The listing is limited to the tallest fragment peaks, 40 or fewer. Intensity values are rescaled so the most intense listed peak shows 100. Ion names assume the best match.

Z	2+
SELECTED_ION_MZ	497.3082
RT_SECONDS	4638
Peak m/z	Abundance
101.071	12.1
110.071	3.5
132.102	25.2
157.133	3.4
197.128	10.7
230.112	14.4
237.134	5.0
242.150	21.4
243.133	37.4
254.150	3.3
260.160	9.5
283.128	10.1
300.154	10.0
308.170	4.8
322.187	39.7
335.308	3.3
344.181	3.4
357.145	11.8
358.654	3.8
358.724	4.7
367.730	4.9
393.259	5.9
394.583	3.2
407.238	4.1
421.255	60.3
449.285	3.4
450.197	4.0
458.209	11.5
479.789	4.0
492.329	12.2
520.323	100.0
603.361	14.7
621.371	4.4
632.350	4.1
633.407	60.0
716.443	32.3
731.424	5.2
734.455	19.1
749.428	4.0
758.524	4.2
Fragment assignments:
m/z 132.10: y1 +L
m/z 260.16: y2 +Q
m/z 322.19: b3 +LAH
m/z 421.26: b4 +V
m/z 520.32: b5 +V
m/z 633.41: b6 +I
m/z 734.46: b7 +T
m/z 367.73: b7++
m/z 242.15: y2-H2O
m/z 243.13: y2-NH3
m/z 344.18: y3-NH3
m/z 716.44: b7-H2O
m/z 358.72: b7-H2O++
m/z 157.13: a2
m/z 393.26: a4
m/z 492.33: a5
m/z 230.11: int TQ
m/z 237.13: int HV
m/z 308.17: int AHV
m/z 407.24: int AHVV
m/z 449.29: int HVVI
m/z 101.07: imm(Q)
m/z 110.07: imm(H)
Peptide call: LAHVVITQL
Confidence in the match: 0.99
PTMs: none
Elemental formula: C46H80N12O12
Precursor mass error: -0.0 ppm
Bonds covered: 6 of 8
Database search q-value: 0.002
Organism: Homo sapiens
Stretches of unproven order: L1-H3

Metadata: The sample was obtained from Homo sapiens. Sample details: strain: CD4.221 HLA-C*03:03 transfectant; material: B cell line cells; treatment: HIV-1 NL4-3 infection; extract: HLA class I-bound peptides (W6/32 immunoprecipitation). Note that the peptides were measured with no protease digestion. Instrument: Orbitrap Fusion Lumos.